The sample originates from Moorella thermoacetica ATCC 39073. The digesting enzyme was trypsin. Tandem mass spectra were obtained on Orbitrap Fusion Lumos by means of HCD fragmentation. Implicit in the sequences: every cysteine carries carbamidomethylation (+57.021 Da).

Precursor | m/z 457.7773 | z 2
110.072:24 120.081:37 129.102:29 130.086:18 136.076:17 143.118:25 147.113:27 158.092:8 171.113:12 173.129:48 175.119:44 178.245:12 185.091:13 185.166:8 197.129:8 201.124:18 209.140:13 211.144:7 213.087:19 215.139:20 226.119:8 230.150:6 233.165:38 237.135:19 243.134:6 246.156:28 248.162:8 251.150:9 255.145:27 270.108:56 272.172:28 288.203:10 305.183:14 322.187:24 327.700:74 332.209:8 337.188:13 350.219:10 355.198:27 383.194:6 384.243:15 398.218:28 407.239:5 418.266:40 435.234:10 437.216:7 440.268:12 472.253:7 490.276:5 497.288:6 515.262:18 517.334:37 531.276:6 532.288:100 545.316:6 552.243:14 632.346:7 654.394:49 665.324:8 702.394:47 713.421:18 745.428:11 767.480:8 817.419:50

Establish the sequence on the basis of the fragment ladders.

The precursor m/z of 457.7773 at charge 2+ translates to a neutral mass of 913.540 Da.

y series read C-terminus first; origin at water plus a proton (19.018):
y1 147.113: +128.095 = K
y2 248.162: +101.049 = T
y3 305.183: +57.021 = G
y4 418.266: +113.083 = L/I
y5 517.334: +99.068 = V
y6 654.394: +137.060 = H
y7 767.480: +113.086 = L/I
Gap from the last y ion to MH+: 147.07 = F

Starting from a proton (1.007), the b series reads from the N-terminus:
b? 398.218: +397.211 = a stretch of undetermined residues
b? 497.288: +99.070 = V

Result: FLHVLGTK, 913.539 Da (calculated). Caveat: nothing in these steps tells L from I.

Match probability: 0.99
Fragment annotation: y1 147.113, y2 248.162, y3 305.183, y4 418.266, y5 517.334, y6 654.394, y6^2+ 327.700, y7 767.480, y7^2+ 384.243, b3 398.218, b4 497.288, y1-18 129.102, y1-17 130.086, y2-18 230.150, y4-17^2+ 201.124, a2 233.165, LHV internal 350.219, HVLG internal 407.239, Imm-H 110.072, Imm-F 120.081